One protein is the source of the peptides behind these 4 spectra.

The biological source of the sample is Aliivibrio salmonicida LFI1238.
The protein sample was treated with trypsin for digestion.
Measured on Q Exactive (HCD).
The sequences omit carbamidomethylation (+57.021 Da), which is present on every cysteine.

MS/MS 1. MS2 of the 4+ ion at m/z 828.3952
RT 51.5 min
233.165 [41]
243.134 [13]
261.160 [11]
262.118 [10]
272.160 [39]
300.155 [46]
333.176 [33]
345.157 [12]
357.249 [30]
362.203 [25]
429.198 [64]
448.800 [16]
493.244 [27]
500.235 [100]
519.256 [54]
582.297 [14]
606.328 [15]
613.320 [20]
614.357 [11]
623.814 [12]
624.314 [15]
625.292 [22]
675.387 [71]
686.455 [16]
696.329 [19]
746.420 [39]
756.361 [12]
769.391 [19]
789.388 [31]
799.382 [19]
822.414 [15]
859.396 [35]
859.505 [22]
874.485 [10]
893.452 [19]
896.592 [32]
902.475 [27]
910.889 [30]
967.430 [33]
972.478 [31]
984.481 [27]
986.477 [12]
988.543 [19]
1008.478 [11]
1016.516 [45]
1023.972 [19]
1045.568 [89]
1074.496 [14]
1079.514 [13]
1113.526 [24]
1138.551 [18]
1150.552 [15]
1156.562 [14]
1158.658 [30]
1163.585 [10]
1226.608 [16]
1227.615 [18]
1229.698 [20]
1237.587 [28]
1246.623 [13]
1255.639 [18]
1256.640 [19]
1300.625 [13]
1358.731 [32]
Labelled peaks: a2 = 233.165, b2 = 261.160, y3 = 333.176, a3 = 362.203, y4 = 519.256, b9^2+ = 582.297, b10-H2O^2+ = 623.814, b10-H2O^2+ isotope = 624.314, b6 = 789.388, y7 = 822.414, y8 = 893.452, b7 = 902.475, y17^2+ = 910.889, y18^2+ = 967.430, y9 = 1008.478, b8 = 1016.516, y19^2+ = 1023.972, y20^2+ = 1074.496, y10 = 1079.514, y11 = 1150.552, b9 = 1163.585, y12 = 1237.587, b10-H2O = 1246.623
Best match: FIERDQLNFTLLSDEDHSAADAFGVWGEK (0.99)
Probable co-eluting peptide: KGDLSIWGDPSVLESQYLMGSAK, charge 3, m/z 827.75; its peaks: y5 = 493.244, y6 = 606.328, y7 = 769.391, b9 = 972.478, y9 = 984.481, y10 = 1113.526, b11 = 1156.562, y11 = 1226.608, b12 = 1255.639

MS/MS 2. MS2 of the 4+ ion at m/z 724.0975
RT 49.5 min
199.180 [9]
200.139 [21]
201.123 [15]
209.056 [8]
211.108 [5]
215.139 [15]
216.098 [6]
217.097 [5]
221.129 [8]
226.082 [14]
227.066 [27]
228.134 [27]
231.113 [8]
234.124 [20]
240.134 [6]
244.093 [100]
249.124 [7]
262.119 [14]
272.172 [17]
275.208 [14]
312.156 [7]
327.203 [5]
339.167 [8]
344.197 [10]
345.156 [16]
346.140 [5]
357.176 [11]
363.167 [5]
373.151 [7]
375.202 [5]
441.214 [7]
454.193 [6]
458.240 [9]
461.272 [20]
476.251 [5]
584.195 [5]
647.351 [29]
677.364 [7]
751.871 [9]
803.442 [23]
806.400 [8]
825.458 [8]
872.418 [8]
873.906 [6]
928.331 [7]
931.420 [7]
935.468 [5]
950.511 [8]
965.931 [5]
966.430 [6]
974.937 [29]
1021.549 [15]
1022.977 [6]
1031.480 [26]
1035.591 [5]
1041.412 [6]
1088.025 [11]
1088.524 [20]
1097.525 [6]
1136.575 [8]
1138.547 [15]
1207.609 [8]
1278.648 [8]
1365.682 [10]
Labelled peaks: internal LN-CO = 200.139, internal LS = 201.123, internal TL = 215.139, a2 = 216.098, internal FT-CO = 221.129, b2-H2O = 226.082, b2-NH3 = 227.066, internal LN = 228.134, internal FT-H2O = 231.113, internal NF-CO = 234.124, b2 = 244.093, internal FT = 249.124, internal NF = 262.119, y2 = 275.208, b3-H2O = 339.167, internal NFT-H2O = 345.156, b3 = 357.176, internal NFT = 363.167, internal WGE = 373.151, internal LNF = 375.202, b4-NH3 = 454.193, y4 = 461.272, internal LNFT = 476.251, y5 = 647.351, y14^2+ = 751.871, y7 = 803.442, y16^2+ = 873.906, y17^2+ = 931.420, y8 = 950.511, y18-H2O^2+ = 965.931, y18-NH3^2+ = 966.430, y18^2+ = 974.937, y9 = 1021.549, y19^2+ = 1031.480, y20^2+ = 1088.025, y20^2+ isotope = 1088.524, y10 = 1136.575, y21^2+ = 1138.547, y11 = 1207.609, y12 = 1278.648, y13 = 1365.682
Best match: DQLNFTLLSDEDHSAADAFGVWGEKK (0.99)

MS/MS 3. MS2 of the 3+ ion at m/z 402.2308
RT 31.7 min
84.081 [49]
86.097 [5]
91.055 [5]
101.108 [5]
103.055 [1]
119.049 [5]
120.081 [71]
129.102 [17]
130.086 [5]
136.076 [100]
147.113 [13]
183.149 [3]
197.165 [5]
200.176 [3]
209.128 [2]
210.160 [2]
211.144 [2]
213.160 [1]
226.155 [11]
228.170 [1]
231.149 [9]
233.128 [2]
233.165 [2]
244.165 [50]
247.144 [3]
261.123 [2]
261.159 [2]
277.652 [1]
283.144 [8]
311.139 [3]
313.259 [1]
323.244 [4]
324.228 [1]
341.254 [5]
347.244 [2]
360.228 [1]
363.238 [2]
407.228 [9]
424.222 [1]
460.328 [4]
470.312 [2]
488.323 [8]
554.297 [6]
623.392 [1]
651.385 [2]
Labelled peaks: K-NH3 immonium = 84.081, L/I immonium = 86.097, a1 = 101.108, F immonium = 120.081, y1-H2O = 129.102, y1-NH3 = 130.086, Y immonium = 136.076, y1 = 147.113, a2 = 200.176, b2-H2O = 210.160, b2-NH3 = 211.144, internal VL = 213.160, y2-H2O = 226.155, b2 = 228.170, internal YP-CO = 233.128, internal LF-CO = 233.165, y2 = 244.165, internal YP = 261.123, internal LF = 261.159, y4^2+ = 277.652, internal FY-CO = 283.144, internal FY = 311.139, a3 = 313.259, b3-H2O = 323.244, b3-NH3 = 324.228, b3 = 341.254, internal VLF = 360.228, y3 = 407.228, internal LFY = 424.222, a4 = 460.328, b4-H2O = 470.312, b4 = 488.323, y4 = 554.297, a5 = 623.392, b5 = 651.385
Best match: KVLFYFYPK (0.99)

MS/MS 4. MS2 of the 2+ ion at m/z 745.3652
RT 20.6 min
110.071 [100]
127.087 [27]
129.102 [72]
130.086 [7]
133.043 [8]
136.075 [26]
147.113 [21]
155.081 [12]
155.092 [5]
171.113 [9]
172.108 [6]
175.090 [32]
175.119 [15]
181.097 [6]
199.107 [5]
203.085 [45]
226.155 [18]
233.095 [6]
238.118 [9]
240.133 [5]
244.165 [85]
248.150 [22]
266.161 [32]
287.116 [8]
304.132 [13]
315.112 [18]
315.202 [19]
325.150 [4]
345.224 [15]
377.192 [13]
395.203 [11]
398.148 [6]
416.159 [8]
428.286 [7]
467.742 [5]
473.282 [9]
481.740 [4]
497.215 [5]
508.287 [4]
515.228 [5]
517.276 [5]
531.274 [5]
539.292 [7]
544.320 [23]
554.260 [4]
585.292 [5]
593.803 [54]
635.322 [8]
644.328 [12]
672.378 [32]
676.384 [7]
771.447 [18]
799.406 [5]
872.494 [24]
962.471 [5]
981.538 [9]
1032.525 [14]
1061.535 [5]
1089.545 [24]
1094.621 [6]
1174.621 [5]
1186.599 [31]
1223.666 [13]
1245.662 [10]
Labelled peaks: C(cam) immonium = 133.043, a2 = 175.090, y1 = 175.119, b2 = 203.085, b3 = 304.132, internal PGC = 315.112, y3 = 345.224, internal TPGC = 416.159, y4 = 473.282, internal PGCTV = 515.228, y5 = 544.320, y11-NH3^2+ = 585.292, y11^2+ = 593.803, y12-H2O^2+ = 635.322, y12^2+ = 644.328, y6 = 672.378, y7 = 771.447, y8 = 872.494, y9 = 1032.525, y10 = 1089.545, y11 = 1186.599
Best match: AMTPGCTVQAQGLR (0.99)
Probable co-eluting peptide: HKEIGAYYVLAPK, charge 2, m/z 744.91; its peaks: y1 = 147.113, y2 = 244.165, b2 = 266.161, y3 = 315.202, b3 = 395.203, y4 = 428.286, b4 = 508.287, b7 = 799.406, b8 = 962.471, y9 = 981.538, b9 = 1061.535, y10 = 1094.621, b10 = 1174.621, y11 = 1223.666, b11 = 1245.662

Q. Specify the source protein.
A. thioredoxin-dependent peroxiredoxin (bcp, B6EJT4).

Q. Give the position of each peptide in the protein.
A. KVLFYFYPK (33-41), AMTPGCTVQAQGLR (42-55), FIERDQLNFTLLSDEDHSAADAFGVWGEK (82-110), DQLNFTLLSDEDHSAADAFGVWGEKK (86-111).

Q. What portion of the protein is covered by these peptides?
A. The peptides include 53 of the 156 residues of the protein (34%).